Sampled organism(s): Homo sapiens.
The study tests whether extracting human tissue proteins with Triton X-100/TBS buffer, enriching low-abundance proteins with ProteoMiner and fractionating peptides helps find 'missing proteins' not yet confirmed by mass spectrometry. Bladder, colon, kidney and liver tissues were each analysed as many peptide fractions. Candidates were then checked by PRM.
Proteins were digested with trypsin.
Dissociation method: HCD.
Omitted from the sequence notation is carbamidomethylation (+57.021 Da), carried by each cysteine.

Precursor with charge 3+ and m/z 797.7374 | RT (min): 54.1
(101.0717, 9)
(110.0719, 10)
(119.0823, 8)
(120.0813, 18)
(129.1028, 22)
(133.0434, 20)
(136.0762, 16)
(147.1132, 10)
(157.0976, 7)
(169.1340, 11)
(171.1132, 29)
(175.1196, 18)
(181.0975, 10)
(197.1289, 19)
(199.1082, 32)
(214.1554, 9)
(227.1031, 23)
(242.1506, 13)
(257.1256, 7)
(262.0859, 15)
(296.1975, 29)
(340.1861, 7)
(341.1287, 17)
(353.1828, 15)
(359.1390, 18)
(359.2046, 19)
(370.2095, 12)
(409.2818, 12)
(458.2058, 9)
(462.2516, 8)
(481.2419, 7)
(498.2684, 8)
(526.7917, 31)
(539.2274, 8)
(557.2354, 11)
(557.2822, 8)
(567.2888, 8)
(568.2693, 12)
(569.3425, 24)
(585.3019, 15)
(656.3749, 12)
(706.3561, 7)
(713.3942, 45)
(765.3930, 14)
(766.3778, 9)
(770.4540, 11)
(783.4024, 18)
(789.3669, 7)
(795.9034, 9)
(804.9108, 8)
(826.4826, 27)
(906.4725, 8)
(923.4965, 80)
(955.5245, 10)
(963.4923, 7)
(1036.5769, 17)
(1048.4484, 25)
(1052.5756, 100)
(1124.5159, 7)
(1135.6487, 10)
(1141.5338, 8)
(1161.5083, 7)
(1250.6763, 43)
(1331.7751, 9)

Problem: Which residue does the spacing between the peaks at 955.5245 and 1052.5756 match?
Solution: The step is 97.0511; proline (P) has residue mass 97.0528 and matches it.

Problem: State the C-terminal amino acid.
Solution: Arginine [R].

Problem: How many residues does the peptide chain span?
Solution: Number of residues: 22.

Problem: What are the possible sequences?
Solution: QLQQSPTPTCPTPELGSPLPSR (99%)

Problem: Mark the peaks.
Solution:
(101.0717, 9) a1
(110.0719, 10) ?
(119.0823, 8) ?
(120.0813, 18) ?
(129.1028, 22) ?
(133.0434, 20) immonium C(cam)
(136.0762, 16) ?
(147.1132, 10) ?
(157.0976, 7) ?
(169.1340, 11) ?
(171.1132, 29) int LG
(175.1196, 18) y1
(181.0975, 10) int PT-18
(197.1289, 19) ?
(199.1082, 32) int PT
(214.1554, 9) a2
(227.1031, 23) int PE
(242.1506, 13) b2
(257.1256, 7) int QQ
(262.0859, 15) int TC
(296.1975, 29) ?
(340.1861, 7) int PEL
(341.1287, 17) int PTC-18
(353.1828, 15) b3-17
(359.1390, 18) int PTC
(359.2046, 19) y3
(370.2095, 12) b3
(409.2818, 12) ?
(458.2058, 9) ?
(462.2516, 8) ?
(481.2419, 7) b4-17
(498.2684, 8) b4
(526.7917, 31) y10(2+)
(539.2274, 8) ?
(557.2354, 11) ?
(557.2822, 8) ?
(567.2888, 8) b5-18
(568.2693, 12) b5-17
(569.3425, 24) y5
(585.3019, 15) b5
(656.3749, 12) y6
(706.3561, 7) ?
(713.3942, 45) y7
(765.3930, 14) b7-18
(766.3778, 9) b7-17
(770.4540, 11) ?
(783.4024, 18) b7
(789.3669, 7) ?
(795.9034, 9) y15-18(2+)
(804.9108, 8) y15(2+)
(826.4826, 27) y8
(906.4725, 8) ?
(923.4965, 80) ?
(955.5245, 10) y9
(963.4923, 7) b9-18
(1036.5769, 17) ?
(1048.4484, 25) ?
(1052.5756, 100) y10
(1124.5159, 7) b10-17
(1135.6487, 10) ?
(1141.5338, 8) b10
(1161.5083, 7) ?
(1250.6763, 43) y12
(1331.7751, 9) ?

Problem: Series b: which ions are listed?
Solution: b2, b3, b4, b5, b7 and b10.

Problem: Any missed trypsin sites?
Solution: No.

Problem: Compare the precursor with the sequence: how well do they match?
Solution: A theoretical m/z of 797.7373 puts the error at +0.2 ppm.

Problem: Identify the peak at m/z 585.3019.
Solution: The peak at m/z 585.3019 is assigned to b5, which represents the first 5 residues (QLQQS), charge 1+.